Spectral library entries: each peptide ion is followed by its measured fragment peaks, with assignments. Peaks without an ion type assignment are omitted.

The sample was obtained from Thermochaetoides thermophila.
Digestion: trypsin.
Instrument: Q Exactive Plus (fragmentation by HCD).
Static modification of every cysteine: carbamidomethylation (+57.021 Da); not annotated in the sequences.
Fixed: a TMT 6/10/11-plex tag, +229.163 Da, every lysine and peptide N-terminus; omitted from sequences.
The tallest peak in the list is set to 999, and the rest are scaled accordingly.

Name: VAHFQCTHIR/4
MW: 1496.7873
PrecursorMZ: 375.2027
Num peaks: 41
110.071 999 H immonium
120.080 545 F immonium
133.043 46 C(cam) immonium
158.092 33 y1-NH3
175.118 277 y1
209.103 34 internal-AH
213.134 93 y3(2+)
223.155 43 internal-HI-CO
230.170 194 tag ion
239.113 26 internal-TH
251.150 36 internal-HI
257.139 22 internal-HF-CO
263.658 21 y4(2+)
269.170 173 b3(2+)
271.176 44 y2-NH3
276.133 64 internal-FQ
285.133 26 internal-HF
288.202 332 y2
301.243 155 a1
329.237 410 b1
342.704 39 b4(2+)
366.845 21 y8(3+)
372.280 115 a2
398.697 95 y6-H2O(2+)
399.145 32 internal-CTH
399.191 96 y6-NH3(2+)
400.274 738 b2
406.733 87 b5(2+)
408.234 50 y3-NH3
425.261 255 y3
481.236 20 y7(2+)
509.339 74 a3
526.309 138 y4
537.333 279 b3
656.406 20 a4
669.313 28 y5-NH3
684.402 64 b4
686.339 240 y5
797.372 60 y6-NH3
814.398 86 y6
961.466 45 y7
Match probability: 99%

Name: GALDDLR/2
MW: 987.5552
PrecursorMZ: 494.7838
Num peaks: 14
112.087 13 R-NH3 immonium
158.092 42 y1-NH3
175.119 158 y1
230.170 88 tag ion
271.176 56 y2-NH3
288.202 999 y2
330.233 34 a2
358.228 114 b2
403.229 85 y3
443.317 14 a3
471.312 53 b3
586.339 174 b4
631.340 28 y5
701.366 890 b5
Match probability: 99%